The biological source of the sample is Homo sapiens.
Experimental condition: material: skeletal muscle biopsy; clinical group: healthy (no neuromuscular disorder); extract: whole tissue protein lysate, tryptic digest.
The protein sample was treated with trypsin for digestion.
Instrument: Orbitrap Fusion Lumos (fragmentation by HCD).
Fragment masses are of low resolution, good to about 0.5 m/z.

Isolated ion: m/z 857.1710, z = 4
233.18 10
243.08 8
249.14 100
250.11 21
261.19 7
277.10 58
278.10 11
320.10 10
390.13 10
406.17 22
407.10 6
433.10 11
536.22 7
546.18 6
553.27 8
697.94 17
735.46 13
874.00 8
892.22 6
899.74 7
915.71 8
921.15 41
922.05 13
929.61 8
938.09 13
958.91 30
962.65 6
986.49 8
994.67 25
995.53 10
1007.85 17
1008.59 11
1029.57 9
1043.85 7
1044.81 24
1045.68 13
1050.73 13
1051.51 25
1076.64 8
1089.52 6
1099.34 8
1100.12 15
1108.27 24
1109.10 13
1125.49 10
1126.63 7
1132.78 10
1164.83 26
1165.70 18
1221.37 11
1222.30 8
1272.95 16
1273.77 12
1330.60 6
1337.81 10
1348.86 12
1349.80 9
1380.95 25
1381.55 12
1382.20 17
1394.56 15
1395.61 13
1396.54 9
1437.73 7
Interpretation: YLEFISECIIQVLQSKHPGDFGADAQGAM[Oxidation]NK
Conf.: 80%
Alternative assignments: YLEFISECIIQVLQSKHP[Oxidation]GDFGADAQGAMNK - 15%
Localization is not certain.
Source protein: Myoglobin (MB, P02144); Location: 104-134
Annotated peaks for the leading candidate:
  261.19 y2
  536.22 y5
  1125.49 y11
  1394.56 y14
  697.94 y14(2+)
  874.00 y17(2+)
  938.09 y18(2+)
  994.67 y19(2+)
  1043.85 y20(2+)
  1108.27 y21(2+)
  1164.83 y22(2+)
  1221.37 y23(2+)
  1272.95 y24(2+)
  1380.95 y26(2+)
  1050.73 y29(3+)
  277.10 b2
  406.17 b3
  553.27 b4
  1381.55 b25(2+)
  243.08 y2-18
  390.13 y3-18
  249.14 a2
  407.10 b3 isotope
  1126.63 y11 isotope
  1395.61 y14 isotope